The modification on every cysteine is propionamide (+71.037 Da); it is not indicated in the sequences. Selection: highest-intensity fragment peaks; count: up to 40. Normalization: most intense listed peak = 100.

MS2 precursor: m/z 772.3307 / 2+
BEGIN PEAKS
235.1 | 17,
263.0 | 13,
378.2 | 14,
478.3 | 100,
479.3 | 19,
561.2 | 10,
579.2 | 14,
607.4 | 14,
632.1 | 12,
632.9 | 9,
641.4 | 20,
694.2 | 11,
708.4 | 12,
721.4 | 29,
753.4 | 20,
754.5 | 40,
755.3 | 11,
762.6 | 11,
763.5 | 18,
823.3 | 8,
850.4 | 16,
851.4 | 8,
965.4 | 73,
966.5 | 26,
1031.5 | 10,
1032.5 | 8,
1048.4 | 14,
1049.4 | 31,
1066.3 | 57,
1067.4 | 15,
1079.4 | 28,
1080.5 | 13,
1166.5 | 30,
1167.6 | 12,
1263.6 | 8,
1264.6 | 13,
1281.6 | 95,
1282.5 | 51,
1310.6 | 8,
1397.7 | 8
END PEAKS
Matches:
1. YVDSNN[Deamidated]ENEPFSK | 99%
Monoisotopic mass: 1542.6474 Da | Explained intensity: 83% | Backbone bonds with an ion: 10 of 12 | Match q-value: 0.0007 | Protein: Leucine--tRNA ligase (leuS, Q182K8) | Location: 494-506 | Taxon: Clostridioides difficile | Precursor neutral mass: 1542.647 Da | Order taken from the database: Y1-V2, P10-F11
Fragment ions: 235.1 a2, 263.0 b2, 378.2 b3, 478.3 y4, 479.3 y4 isotope, 561.2 b5-H2O, 579.2 b5, 607.4 y5, 641.4 y11 2+, 694.2 b6, 721.4 y6, 763.5 p-H2O 2+, 823.3 b7, 850.4 y7, 851.4 y7 isotope, 965.4 y8, 966.5 y8 isotope, 1048.4 b9-H2O, 1049.4 b9-NH3, 1066.3 b9, 1067.4 b9 isotope, 1079.4 y9, 1080.5 y9 isotope, 1166.5 y10, 1167.6 y10 isotope, 1281.6 y11, 1282.5 y11 isotope, 1310.6 b11, 1397.7 b12

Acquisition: The sample was obtained from Clostridioides difficile 630. Experimental condition: strain: 630Δerm; material: cells; extract: cytosolic protein fraction; medium: brain heart infusion (BHI) complex medium; time: late exponential phase; internal standard: 15N-labelled cells grown on 15N-CDCM. Peptides were produced with trypsin as the protease. Setup: LTQ Orbitrap Velos, CID. Fragments were measured at unit resolution, so match them within 0.5 m/z.